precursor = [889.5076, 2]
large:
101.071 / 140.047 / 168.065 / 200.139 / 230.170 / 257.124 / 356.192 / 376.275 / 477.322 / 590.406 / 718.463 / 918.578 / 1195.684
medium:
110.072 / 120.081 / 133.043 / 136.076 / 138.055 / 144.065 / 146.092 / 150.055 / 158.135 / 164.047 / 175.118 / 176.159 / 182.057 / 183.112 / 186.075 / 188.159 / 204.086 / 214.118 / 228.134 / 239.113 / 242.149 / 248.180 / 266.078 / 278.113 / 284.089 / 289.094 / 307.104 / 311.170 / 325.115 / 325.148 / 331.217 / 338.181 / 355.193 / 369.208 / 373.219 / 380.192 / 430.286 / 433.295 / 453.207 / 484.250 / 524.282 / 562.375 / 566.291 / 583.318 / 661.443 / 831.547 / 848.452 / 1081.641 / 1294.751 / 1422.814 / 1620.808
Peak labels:
376.275  y1 +K[+229.1629]
477.322  y2 +T
590.406  y3 +L
661.443  y4 +A
718.463  y5 +G
831.547  y6 +I
918.578  y7 +S
1081.641  y8 +Y
1195.684  y9 +N
1294.751  y10 +V
1422.814  y11 +Q
228.134  b2 +NL
356.192  b3 +Q
484.250  b4 +Q
583.318  b5 +V
338.181  b3-H2O
566.291  b5-NH3
200.139  a2
214.118  internal-VN
242.149  internal-LQ
257.124  internal-QQ
278.113  internal-NY
101.071  imm Q
136.076  imm Y
230.170  whole tag
Candidates: {"NLQQVNYSIGALTK[+229.1629]": "confident"}
Mods: a TMT 6/10/11-plex tag on K14; Calculated mass: 1776.9937 Da; Matched intensity: 60%; Measured neutral mass: 1777.001 Da

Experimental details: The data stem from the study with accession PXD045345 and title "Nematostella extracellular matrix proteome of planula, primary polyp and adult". Sample organism: Nematostella vectensis. The sample: material: decellularized mesoglea (extracellular matrix). Enzymatic digestion was performed using trypsin. Source instrument: Q Exactive.